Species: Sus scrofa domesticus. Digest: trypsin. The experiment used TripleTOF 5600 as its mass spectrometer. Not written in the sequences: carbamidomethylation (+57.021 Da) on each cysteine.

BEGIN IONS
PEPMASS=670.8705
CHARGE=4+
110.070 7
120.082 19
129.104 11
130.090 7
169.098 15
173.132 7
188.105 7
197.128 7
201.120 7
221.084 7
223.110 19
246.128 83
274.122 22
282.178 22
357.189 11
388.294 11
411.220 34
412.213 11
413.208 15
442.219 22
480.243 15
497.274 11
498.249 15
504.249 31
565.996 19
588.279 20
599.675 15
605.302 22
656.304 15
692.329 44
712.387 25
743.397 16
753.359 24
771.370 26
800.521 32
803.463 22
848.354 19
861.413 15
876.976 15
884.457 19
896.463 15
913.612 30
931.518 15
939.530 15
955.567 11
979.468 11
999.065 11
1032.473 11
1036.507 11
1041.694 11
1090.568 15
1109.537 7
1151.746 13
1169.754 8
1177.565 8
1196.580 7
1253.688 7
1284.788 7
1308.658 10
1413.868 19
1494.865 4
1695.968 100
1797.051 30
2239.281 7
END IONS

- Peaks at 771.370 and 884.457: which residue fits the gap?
  It works out to 113.087, which fits leucine or isoleucine (L/I) (residue mass 113.084).

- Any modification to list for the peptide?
  No, none to report.

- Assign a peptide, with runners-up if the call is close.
  #1 CIPALESITPANEDQKIGLEIIKK (confident)

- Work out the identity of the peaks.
  y3: 388.29
y7: 800.52
y8: 913.61
y9: 1041.69
y10: 1169.75
y11: 1284.79
y15: 1695.97
y15+++: 566.00
y16+++: 599.68
y17++: 955.57
y18++: 999.07
y20: 2239.28
b2: 274.12
b4: 442.22
b7: 771.37
b8: 884.46
b20++: 1090.57
y1-H2O: 129.10
y10-H2O: 1151.75
b7-H2O: 753.36
a2: 246.13
internal PA: 169.10

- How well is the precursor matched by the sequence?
  The calculated m/z equals 670.8702; accordingly, the error equals +0.4 ppm.